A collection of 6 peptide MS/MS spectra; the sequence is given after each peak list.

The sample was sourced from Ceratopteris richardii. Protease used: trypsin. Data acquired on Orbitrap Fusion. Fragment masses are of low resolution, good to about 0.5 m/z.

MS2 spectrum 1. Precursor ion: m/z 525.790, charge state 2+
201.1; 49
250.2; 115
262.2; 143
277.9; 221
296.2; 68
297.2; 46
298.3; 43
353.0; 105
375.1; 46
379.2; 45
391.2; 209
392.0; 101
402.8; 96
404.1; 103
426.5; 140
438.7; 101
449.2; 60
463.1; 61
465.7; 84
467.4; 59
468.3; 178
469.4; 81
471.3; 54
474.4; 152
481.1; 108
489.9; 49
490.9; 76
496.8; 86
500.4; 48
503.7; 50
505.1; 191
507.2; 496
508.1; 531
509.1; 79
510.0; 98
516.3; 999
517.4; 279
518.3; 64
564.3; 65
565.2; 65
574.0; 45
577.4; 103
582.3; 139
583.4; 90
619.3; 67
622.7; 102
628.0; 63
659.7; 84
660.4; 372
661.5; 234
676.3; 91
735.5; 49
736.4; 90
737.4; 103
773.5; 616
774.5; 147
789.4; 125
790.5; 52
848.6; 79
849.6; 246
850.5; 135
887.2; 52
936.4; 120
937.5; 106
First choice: NYLWVLSR
Posterior probability: 99%
Other candidates: -
Mods: none
Formula: C50H75N13O12
Matched intensity: 39%
Annotation: y2 = 262.2, y3 = 375.1, y4 = 474.4, y5 = 660.4, y6 = 773.5, y7 = 936.4, b2 = 277.9, b3 = 391.2, b4 = 577.4, b5 = 676.3, b6 = 789.4, a2 = 250.2, parent-18^2+ = 516.3, y6 isotope = 774.5, b6 isotope = 790.5

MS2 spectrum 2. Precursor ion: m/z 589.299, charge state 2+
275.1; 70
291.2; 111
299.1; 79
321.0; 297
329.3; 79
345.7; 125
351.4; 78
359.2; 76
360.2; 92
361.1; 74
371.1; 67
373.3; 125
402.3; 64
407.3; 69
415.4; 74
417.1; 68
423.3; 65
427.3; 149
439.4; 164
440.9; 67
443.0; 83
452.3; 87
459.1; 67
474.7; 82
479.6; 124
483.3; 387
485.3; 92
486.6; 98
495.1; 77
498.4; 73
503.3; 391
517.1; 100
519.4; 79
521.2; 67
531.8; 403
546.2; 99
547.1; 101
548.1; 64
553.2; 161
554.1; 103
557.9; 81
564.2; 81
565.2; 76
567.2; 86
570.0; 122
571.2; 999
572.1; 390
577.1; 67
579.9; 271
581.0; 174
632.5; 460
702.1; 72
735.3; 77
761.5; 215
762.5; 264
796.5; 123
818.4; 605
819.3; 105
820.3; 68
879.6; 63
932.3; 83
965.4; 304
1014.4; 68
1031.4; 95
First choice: DPFGESWLVK
Posterior probability: 99%
Other candidates: -
Mods: none
Formula: C56H80N12O16
Matched intensity: 30%
Annotation: y3 = 359.2, y5 = 632.5, y6 = 761.5, y7 = 818.4, y8 = 965.4, y8^2+ = 483.3, y9^2+ = 531.8, b3 = 360.2, b4 = 417.1, b5 = 546.2, b8 = 932.3, b9 = 1031.4

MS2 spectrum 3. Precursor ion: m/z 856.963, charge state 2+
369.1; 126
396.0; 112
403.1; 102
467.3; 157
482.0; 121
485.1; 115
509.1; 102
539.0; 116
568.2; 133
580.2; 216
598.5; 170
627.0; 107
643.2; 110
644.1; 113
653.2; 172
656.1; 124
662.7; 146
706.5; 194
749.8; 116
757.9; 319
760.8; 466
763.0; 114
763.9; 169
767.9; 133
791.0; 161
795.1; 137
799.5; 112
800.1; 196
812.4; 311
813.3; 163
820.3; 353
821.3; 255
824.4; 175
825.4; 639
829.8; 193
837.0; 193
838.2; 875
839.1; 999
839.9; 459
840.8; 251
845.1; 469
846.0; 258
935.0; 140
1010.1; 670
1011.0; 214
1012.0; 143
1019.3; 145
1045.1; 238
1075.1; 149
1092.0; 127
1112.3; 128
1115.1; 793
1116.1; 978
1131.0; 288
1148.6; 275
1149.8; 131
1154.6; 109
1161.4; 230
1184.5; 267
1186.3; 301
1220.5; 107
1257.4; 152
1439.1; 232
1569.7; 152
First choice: ITVAAAAPANSSSGTGPLK
Posterior probability: 90%
Other candidates: -
Mods: none
Formula: C73H125N21O26
Matched intensity: 5%
Annotation: y13 = 1186.3, y14 = 1257.4, b7 = 598.5, b7-18 = 580.2

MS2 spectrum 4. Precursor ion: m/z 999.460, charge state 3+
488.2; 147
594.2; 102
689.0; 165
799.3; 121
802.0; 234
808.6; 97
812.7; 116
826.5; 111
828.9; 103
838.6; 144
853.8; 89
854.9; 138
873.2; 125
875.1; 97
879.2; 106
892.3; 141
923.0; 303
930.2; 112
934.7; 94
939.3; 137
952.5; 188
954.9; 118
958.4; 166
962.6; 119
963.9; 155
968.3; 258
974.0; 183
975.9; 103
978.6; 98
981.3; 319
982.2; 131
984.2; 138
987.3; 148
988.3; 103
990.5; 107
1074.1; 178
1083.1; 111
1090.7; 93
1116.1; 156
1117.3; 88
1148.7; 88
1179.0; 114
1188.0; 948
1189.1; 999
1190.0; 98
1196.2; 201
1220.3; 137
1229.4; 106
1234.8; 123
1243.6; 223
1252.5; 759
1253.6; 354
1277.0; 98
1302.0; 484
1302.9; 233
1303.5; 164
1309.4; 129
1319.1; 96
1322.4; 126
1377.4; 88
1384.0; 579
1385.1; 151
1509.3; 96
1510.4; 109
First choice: TEYVEPLTQEQEHESLDIPDHTEEK
Posterior probability: 90%
Other candidates: -
Mods: none
Formula: C128H194N32O51
Matched intensity: 30%
Annotation: y18^2+ = 1083.1, y20^2+ = 1188.0, y21^2+ = 1252.5, y22^2+ = 1302.0, y23^2+ = 1384.0, y23^3+ = 923.0, y4-18 = 488.2, y8 or y16^2+ = 968.3

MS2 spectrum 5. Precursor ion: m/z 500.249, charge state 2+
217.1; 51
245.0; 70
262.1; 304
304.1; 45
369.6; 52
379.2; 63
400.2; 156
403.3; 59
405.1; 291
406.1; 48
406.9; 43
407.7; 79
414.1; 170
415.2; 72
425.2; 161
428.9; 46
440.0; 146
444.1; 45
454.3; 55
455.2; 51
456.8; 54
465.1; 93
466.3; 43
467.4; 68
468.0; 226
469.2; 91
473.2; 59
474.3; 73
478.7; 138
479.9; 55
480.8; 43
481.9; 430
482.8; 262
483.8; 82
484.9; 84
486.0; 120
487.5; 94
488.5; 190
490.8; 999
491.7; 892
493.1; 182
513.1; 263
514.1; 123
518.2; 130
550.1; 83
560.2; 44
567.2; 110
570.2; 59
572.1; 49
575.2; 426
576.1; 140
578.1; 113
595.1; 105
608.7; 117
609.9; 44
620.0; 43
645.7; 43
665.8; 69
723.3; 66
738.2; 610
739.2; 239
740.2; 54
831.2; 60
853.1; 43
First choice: FNYGLTER
Posterior probability: 99%
Other candidates: -
Mods: none
Formula: C45H66N12O14
Matched intensity: 45%
Annotation: y2 = 304.1, y3 = 405.1, y4 = 518.2, y5 = 575.2, y6 = 738.2, b2 = 262.1, b3 = 425.2, b4 = 481.9, b5 = 595.1, b2-17 = 245.0, b4-17 = 465.1, b5-17 = 578.1, parent-18^2+ = 490.8, y3 isotope = 406.1, y5 isotope = 576.1, y6 isotope = 739.2

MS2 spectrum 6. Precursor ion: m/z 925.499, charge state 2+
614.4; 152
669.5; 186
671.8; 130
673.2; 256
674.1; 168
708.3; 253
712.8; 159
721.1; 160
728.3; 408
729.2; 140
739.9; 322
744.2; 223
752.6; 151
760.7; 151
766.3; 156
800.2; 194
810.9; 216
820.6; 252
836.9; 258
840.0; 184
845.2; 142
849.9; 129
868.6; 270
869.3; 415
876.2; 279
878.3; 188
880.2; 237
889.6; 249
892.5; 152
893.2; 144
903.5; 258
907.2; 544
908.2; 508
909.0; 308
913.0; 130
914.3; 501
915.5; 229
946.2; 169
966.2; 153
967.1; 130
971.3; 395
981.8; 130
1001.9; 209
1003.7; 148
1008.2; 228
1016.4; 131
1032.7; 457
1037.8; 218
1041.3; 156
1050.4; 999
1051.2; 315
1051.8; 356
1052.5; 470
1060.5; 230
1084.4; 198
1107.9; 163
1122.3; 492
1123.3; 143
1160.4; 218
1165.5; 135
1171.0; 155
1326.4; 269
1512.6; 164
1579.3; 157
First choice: LPQGEQLLGDAPELIEK
Posterior probability: 90%
Other candidates: -
Mods: none
Formula: C82H136N20O28
Matched intensity: 19%
Annotation: y6 = 728.3, y8 = 914.3, y9 = 971.3, y10 = 1084.4, y16^2+ = 869.3, b7 = 766.3, b11 = 1122.3, y6 isotope = 729.2, y8 isotope = 915.5, b11 isotope = 1123.3